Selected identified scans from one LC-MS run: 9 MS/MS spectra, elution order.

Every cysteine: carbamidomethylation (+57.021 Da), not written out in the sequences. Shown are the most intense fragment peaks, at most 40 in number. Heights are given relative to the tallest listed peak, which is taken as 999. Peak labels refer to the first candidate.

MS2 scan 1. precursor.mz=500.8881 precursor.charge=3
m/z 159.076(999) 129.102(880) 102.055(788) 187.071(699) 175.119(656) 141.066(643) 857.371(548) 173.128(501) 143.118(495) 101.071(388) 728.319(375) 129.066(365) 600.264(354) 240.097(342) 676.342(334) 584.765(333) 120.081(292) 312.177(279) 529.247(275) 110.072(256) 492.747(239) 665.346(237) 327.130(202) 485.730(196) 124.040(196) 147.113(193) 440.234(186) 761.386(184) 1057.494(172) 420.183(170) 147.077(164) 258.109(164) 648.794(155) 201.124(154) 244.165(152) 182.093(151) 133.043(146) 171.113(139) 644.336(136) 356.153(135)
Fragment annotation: 159.076 -> a2+, 102.055 -> Imm-E, 187.071 -> b2+, 175.119 -> y1+, 857.371 -> y6+, 173.128 -> int SL-CO, 101.071 -> Imm-Q, 728.319 -> y5+, 600.264 -> y4+, 240.097 -> int EQ-H2O, 584.765 -> y9-NH3++, 312.177 -> y2+, 529.247 -> y8++, 110.072 -> Imm-H, 485.730 -> y7++, 440.234 -> y3+, 1057.494 -> y8+, 420.183 -> y6-H2O++, 258.109 -> int EQ, 648.794 -> y10-H2O++, 201.124 -> int SL, 133.043 -> Imm-C(cam), 356.153 -> y5-NH3++
Possible peptides: {"GEEQSLEQCQHR": "99%"}

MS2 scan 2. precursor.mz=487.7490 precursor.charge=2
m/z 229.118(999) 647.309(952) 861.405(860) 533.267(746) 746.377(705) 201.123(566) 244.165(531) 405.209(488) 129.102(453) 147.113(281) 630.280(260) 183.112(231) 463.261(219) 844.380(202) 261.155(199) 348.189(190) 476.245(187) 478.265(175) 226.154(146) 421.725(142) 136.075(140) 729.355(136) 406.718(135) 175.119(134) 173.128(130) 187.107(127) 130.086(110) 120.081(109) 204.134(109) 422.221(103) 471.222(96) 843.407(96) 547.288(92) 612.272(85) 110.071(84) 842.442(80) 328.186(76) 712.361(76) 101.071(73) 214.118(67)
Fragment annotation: 229.118 -> b2+, 647.309 -> y8+, 861.405 -> y10+, 533.267 -> y7+, 746.377 -> y9+, 201.123 -> a2+, 405.209 -> y5+, 129.102 -> y1-H2O+, 147.113 -> y1+, 630.280 -> y8-NH3+, 844.380 -> y10-NH3+, 261.155 -> y3+, 348.189 -> y4+, 476.245 -> y6+, 729.355 -> y9-NH3+, 187.107 -> y2-NH3+, 130.086 -> y1-NH3+, 204.134 -> y2+, 328.186 -> b3+, 214.118 -> int VN
Possible peptides: {"IDVNGAGSGGK": "99%"}

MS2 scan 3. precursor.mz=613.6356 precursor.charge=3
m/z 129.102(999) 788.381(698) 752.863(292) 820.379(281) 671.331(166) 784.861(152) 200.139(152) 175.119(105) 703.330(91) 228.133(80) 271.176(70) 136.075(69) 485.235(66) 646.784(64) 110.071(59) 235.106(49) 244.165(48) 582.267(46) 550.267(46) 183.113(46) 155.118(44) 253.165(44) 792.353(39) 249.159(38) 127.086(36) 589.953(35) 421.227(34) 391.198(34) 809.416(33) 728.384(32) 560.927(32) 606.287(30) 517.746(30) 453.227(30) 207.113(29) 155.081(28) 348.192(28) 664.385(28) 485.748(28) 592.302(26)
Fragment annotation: 788.381 -> b7-NH3+, 752.863 -> y12-CH4SO++, 820.379 -> y13++, 671.331 -> y11-CH4SO++, 784.861 -> y12++, 200.139 -> b2+, 175.119 -> y1+, 703.330 -> y11++, 271.176 -> b3+, 136.075 -> Imm-Y, 646.784 -> y10++, 235.106 -> int AY, 582.267 -> y9++, 550.267 -> y9-CH4SO++, 183.113 -> b2-NH3+, 253.165 -> b3-H2O+, 127.086 -> b3-H2O++, 589.953 -> y14+++, 421.227 -> y7-CH4SO++, 728.384 -> y6-NH3+, 517.746 -> y8++, 453.227 -> y7++, 207.113 -> int AY-CO, 155.081 -> int PG, 348.192 -> int AYL, 485.748 -> y8-CH4SO++, 592.302 -> precursor-CH4SO+++
Possible peptides: {"AKAYLEEECPGM(+15.99)LRR": "98%"}

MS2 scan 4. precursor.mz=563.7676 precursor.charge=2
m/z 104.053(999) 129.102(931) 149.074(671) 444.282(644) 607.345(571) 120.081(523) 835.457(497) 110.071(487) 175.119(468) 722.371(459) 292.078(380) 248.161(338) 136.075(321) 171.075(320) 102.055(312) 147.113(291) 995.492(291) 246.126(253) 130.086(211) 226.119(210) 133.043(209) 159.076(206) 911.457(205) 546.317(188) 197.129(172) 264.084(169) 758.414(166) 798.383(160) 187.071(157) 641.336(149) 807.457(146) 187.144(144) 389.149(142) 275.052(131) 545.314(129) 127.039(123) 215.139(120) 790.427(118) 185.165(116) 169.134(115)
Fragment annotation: 104.053 -> Imm-M, 129.102 -> y1-H2O+, 444.282 -> y4+, 607.345 -> y5+, 835.457 -> y7+, 722.371 -> y6+, 292.078 -> b2+, 248.161 -> y2+, 136.075 -> Imm-Y, 147.113 -> y1+, 995.492 -> y8+, 130.086 -> y1-NH3+, 133.043 -> Imm-C(cam), 197.129 -> int PV, 264.084 -> a2+, 389.149 -> int CLD, 169.134 -> int PV-CO
Possible peptides: {"MCLDYPVTK": "99%"}

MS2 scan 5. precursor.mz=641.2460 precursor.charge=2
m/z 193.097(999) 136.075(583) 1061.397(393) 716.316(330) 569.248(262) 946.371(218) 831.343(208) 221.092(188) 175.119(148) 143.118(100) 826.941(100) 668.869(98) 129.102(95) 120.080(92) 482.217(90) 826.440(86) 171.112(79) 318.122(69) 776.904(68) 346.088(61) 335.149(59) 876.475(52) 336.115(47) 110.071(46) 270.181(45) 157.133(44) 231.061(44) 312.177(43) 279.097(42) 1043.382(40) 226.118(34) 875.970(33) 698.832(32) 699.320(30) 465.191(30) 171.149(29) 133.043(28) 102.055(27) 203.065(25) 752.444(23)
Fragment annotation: 193.097 -> a2+, 136.075 -> Imm-Y, 1061.397 -> y8+, 716.316 -> y5+, 569.248 -> y4+, 946.371 -> y7+, 831.343 -> y6+, 221.092 -> b2+, 175.119 -> y1+, 120.080 -> Imm-F, 482.217 -> y3+, 318.122 -> y2-NH3+, 346.088 -> int DDD, 335.149 -> y2+, 336.115 -> b3+, 231.061 -> int DD, 279.097 -> int YD, 1043.382 -> y8-H2O+, 465.191 -> y3-NH3+, 133.043 -> Imm-C(cam), 203.065 -> int DD-CO
Possible peptides: {"GYDDDFSFCR": "99%"}

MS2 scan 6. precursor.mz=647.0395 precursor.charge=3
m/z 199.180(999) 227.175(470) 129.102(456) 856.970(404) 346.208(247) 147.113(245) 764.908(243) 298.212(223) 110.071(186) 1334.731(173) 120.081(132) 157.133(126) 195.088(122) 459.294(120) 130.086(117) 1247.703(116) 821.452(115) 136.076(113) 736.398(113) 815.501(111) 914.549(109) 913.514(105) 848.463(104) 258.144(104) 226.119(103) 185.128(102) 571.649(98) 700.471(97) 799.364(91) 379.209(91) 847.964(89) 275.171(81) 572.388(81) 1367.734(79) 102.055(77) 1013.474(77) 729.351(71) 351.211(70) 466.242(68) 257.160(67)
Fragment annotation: 199.180 -> a2+, 227.175 -> b2+, 129.102 -> y1-H2O+, 856.970 -> y16++, 346.208 -> y3+, 147.113 -> y1+, 764.908 -> y14++, 298.212 -> b3+, 110.071 -> Imm-H, 1334.731 -> y12+, 120.081 -> Imm-F, 157.133 -> int IA-CO, 195.088 -> int GH, 459.294 -> y4+, 130.086 -> y1-NH3+, 1247.703 -> y11+, 821.452 -> y15++, 736.398 -> y13++, 815.501 -> y7+, 913.514 -> y17++, 848.463 -> y16-NH3++, 258.144 -> y2-NH3+, 185.128 -> int IA, 571.649 -> y16+++, 700.471 -> y6+, 379.209 -> int ALGH, 847.964 -> y16-H2O++, 275.171 -> y2+, 1367.734 -> b13+, 102.055 -> Imm-E, 257.160 -> y2-H2O+
Possible peptides: {"IIALGHSGFEVDKLIAQK": "99%"}

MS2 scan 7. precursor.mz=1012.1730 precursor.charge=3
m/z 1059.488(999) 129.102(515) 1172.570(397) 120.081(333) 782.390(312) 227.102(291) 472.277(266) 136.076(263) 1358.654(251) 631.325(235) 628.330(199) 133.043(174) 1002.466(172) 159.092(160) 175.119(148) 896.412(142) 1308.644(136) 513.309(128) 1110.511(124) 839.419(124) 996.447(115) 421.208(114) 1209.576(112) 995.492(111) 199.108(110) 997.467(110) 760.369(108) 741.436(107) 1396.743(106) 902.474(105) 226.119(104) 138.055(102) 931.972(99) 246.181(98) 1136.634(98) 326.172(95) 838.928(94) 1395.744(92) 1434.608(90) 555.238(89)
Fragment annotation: 1059.488 -> y10+, 1172.570 -> y11+, 782.390 -> b13++, 227.102 -> int EP, 136.076 -> Imm-Y, 1358.654 -> y12+, 631.325 -> y5+, 1002.466 -> y9+, 159.092 -> Imm-W, 175.119 -> y1+, 199.108 -> int TP, 760.369 -> y6+, 931.972 -> b15++, 838.928 -> b14++, 555.238 -> int PDNID
Possible peptides: {"KLM(+15.99)DLYKTPDNIDIWIGGNAEPMVER": "90%"}

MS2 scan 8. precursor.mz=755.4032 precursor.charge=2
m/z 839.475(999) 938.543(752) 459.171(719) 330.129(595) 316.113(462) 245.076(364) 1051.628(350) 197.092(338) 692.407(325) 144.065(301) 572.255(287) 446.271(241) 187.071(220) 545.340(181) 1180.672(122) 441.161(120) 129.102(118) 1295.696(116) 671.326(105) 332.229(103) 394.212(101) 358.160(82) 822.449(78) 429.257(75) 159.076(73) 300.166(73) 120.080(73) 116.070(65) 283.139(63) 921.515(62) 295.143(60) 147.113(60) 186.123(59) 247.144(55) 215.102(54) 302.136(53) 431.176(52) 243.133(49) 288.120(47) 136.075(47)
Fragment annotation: 839.475 -> y7+, 938.543 -> y8+, 459.171 -> b4+, 330.129 -> b3+, 316.113 -> int ADE, 245.076 -> int DE, 1051.628 -> y9+, 197.092 -> b2-H2O+, 692.407 -> y6+, 144.065 -> b1+, 572.255 -> b5+, 446.271 -> y4+, 187.071 -> int AD, 545.340 -> y5+, 1180.672 -> y10+, 441.161 -> b4-H2O+, 129.102 -> y1-H2O+, 1295.696 -> y11+, 671.326 -> b6+, 332.229 -> y3+, 394.212 -> int VFF, 358.160 -> int DEL, 822.449 -> y7-NH3+, 159.076 -> int AD-CO, 300.166 -> int NGK, 120.080 -> Imm-F, 116.070 -> a1+, 921.515 -> y8-NH3+, 295.143 -> int FF, 147.113 -> y1+, 186.123 -> int GK, 247.144 -> int VF, 215.102 -> b2+, 302.136 -> a3+, 431.176 -> a4+, 243.133 -> int EL
Possible peptides: {"(+42.01)-TADELVFFVNGKK": "99%"}

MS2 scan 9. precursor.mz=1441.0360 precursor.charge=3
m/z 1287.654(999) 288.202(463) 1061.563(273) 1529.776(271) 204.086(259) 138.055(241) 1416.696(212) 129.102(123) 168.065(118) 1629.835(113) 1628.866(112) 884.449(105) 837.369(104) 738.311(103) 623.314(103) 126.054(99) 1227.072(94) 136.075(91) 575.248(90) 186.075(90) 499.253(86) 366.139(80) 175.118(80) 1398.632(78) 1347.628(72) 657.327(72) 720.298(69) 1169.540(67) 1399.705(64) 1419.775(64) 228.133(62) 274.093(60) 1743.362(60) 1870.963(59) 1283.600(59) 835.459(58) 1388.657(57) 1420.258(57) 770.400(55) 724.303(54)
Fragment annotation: 1287.654 -> y11+, 288.202 -> y2+, 1061.563 -> y9+, 1529.776 -> y13+, 1416.696 -> y12+, 1628.866 -> y14+, 837.369 -> b8+, 738.311 -> b7+, 623.314 -> y5+, 136.075 -> Imm-Y, 575.248 -> b6+, 175.118 -> y1+, 720.298 -> b7-H2O+, 1419.775 -> y25++, 228.133 -> int IN, 835.459 -> y7+
Possible peptides: {"LSDAGMYVCQAGDDAKADKINIDLQVLEPEPELVYGDLR": "90%"}

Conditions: The digest was prepared with trypsin. Which instrument? Orbitrap Exploris 480.